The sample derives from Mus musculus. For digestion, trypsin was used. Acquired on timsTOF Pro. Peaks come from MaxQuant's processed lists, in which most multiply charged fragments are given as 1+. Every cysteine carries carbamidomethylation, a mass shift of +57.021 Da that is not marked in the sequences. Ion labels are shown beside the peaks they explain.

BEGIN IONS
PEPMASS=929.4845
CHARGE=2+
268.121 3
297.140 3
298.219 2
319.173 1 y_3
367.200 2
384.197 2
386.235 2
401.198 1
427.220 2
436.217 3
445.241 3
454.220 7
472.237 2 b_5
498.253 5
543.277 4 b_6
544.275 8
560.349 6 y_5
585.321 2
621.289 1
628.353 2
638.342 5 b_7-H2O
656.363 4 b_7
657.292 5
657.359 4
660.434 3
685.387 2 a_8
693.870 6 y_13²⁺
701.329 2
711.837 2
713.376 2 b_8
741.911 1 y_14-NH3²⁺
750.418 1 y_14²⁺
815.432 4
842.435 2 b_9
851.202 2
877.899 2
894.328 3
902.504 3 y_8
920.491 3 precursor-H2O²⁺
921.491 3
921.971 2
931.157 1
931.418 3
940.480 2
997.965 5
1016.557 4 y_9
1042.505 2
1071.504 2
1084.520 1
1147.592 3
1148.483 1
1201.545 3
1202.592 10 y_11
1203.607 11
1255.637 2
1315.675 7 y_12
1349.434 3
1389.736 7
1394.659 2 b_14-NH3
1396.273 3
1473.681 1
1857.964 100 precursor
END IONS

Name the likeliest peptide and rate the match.
ASAELALGENNEVLKSGR, 99%

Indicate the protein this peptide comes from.
Aspartate aminotransferase, mitochondrial (Got2, P05202), residues 108 to 125.

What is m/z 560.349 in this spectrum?
Ion y_5 is the peak at m/z 560.349: the last 5 residues (LKSGR), charge 1+.

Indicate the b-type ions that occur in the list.
b5, b6, b7, b8 and b9.